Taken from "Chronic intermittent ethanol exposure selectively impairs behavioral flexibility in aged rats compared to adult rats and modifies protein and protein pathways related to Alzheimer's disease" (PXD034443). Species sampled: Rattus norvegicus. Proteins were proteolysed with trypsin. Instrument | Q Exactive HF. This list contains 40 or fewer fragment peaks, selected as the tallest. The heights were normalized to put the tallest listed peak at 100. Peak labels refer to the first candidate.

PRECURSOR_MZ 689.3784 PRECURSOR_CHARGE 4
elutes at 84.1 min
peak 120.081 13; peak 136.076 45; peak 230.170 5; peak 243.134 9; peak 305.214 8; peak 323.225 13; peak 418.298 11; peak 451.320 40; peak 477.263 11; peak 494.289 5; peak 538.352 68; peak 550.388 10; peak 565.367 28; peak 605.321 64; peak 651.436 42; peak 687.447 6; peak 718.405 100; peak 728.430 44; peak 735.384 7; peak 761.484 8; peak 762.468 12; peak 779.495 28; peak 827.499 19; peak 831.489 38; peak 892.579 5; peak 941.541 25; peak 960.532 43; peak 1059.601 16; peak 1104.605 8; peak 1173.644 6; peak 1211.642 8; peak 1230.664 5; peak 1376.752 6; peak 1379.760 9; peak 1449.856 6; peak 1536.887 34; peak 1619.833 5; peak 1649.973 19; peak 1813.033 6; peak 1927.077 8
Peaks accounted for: 451.320 y1, 538.352 y2, 651.436 y3, 779.495 y4, 892.579 y5, 477.263 b2, 605.321 b3, 718.405 b4, 831.489 b5, 960.532 b6, 1059.601 b7, 1173.644 b8, 1230.664 b9, 1619.833 b12, 761.484 y4-H2O, 762.468 y4-NH3, 1379.760 y9-NH3, 243.134 LE internal, 120.081 immonium F, 305.214 intact tag
Suggested sequence: (+304.21)-GDQILEVNGQNFENIQLSK(+304.21) (confidence 99%)
Modified residues: a TMTpro tag on the N-terminus and a TMTpro tag on K19
Chemical formula: C108[13C]14H198N28[15N]4O39
Error: -0.0 ppm
Matched intensity: 63%
Bond coverage: 14 of 18
Protein: Rap guanine nucleotide exchange factor 2 (Rapgef2, F1M386)